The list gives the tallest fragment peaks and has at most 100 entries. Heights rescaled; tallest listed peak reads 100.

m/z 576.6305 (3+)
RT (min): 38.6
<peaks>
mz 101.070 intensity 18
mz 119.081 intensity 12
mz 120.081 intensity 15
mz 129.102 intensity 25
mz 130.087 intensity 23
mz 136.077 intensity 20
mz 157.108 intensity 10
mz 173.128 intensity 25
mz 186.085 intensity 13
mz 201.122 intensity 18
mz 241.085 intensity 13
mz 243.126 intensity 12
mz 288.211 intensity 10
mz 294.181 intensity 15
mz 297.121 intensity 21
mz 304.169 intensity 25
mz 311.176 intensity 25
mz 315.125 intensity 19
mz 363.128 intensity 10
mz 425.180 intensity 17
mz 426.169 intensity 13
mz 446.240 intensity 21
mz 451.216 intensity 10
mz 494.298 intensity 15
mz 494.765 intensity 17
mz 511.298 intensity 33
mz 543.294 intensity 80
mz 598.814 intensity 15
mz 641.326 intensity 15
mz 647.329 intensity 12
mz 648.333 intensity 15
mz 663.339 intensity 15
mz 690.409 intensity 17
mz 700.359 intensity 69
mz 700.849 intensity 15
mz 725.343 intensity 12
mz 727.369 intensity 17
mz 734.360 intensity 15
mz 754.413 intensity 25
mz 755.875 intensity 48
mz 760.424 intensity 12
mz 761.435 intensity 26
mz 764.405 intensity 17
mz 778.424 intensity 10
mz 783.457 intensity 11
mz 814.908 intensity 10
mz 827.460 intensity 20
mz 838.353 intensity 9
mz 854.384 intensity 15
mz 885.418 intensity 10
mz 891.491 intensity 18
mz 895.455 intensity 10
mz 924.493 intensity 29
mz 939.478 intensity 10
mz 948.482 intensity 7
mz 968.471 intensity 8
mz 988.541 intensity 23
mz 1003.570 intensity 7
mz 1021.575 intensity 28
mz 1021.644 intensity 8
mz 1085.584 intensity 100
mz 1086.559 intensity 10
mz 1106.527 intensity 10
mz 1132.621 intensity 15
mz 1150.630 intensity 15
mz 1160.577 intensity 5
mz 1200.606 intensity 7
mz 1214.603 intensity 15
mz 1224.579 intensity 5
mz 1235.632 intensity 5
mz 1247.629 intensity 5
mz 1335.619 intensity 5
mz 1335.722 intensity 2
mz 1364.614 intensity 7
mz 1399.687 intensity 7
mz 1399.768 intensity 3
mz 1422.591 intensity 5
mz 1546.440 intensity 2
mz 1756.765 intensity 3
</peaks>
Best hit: VTQGQEPPHLM[+15.9949]SLFK
Match confidence: 0.99
Modifications: oxidation on M11 | Formula: C77H122N20O23S | Calculated mass: 1726.8712 Da | Mass error: -0.9 ppm | Bond coverage: 11 of 14 | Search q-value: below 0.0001 | Stretches of unproven order: G4-Q5, S12-L13, F14-K15
Annotated peaks: imm Q at 101.070; imm F at 120.081; y(1)-18 at 129.102; y(1)-17 at 130.087; a(2) at 173.128; b(2) at 201.122; y(2) at 294.181; b(3)-18 at 311.176; y(7)(2+) at 446.240; y(4) at 494.298; y(8)(2+) at 494.765; y(9)-64(2+) at 511.298; y(9)(2+) at 543.294; y(10)-18(2+) at 598.814; y(5) at 641.326; y(11)-17(2+) at 663.339; y(12)(2+) at 700.359; y(6) at 754.413; y(13)-17(2+) at 755.875; y(14)(2+) at 814.908; y(7) at 891.491; y(8) at 988.541; y(9)-64 at 1021.575; y(9) at 1085.584; y(10)-64 at 1150.630; y(10) at 1214.603; y(12) at 1399.687

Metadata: Organism of origin: Cyprinus carpio. Experimental condition: material: skin mucus; treatment: Ichthyophthirius multifiliis exposure by cohabitation; time: 1 day post-exposure; group: exposed 1 day. The enzyme used for digestion was trypsin. Tandem mass spectra were obtained on TripleTOF 5600.